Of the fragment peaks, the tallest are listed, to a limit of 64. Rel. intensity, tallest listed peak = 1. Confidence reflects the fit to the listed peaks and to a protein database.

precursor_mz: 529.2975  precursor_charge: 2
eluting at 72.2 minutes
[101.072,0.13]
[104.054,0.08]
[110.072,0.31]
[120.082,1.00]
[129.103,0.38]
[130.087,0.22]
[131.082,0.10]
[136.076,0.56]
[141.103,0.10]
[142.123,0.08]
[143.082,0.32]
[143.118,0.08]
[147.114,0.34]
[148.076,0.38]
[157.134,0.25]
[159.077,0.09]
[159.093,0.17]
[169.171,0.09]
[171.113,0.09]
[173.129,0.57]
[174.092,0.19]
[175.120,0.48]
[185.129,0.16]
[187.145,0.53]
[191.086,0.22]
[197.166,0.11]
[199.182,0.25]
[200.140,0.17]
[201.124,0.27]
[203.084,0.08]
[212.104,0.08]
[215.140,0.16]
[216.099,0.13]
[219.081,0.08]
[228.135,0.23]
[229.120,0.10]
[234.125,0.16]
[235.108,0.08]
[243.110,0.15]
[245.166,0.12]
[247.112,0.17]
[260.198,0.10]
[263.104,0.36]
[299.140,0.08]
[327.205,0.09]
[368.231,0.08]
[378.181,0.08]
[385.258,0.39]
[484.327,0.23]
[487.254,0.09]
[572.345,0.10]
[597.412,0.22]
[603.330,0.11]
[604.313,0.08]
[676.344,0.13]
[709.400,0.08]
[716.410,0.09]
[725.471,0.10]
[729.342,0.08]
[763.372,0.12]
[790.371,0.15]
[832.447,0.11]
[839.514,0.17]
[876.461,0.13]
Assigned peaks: 175.120 y(1); 385.258 y(3); 484.327 y(4); 597.412 y(5); 191.086 a(2); 839.514 y(7); 101.072 imm Q; 725.471 y(6); 219.081 b(2); 368.231 y(3)-17; 104.054 imm M
Candidates, best first:
#1 SMNQLVPLR [99%]
Chemical formula: C45H80N14O13S
Calculated monoisotopic mass: 1056.5750 Da
Explained intensity: 18%
Bond coverage: 6 of 8
Source protein: ESCRT-III subunit protein (VPS24, A0A1D8PG90)
Position in protein: 34-42
Protein's organism: Candida albicans
Neutral mass: 1056.580 Da
Residues whose order the peaks leave open: S1-M2, P7-L8

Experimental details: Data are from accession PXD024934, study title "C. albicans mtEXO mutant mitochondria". Species of origin: Candida albicans. Sample details: material: isolated mitochondria; extract: FASP trypsin digest. The digestion used trypsin. The instrument in this experiment was LTQ Orbitrap Elite; ions were fragmented by HCD.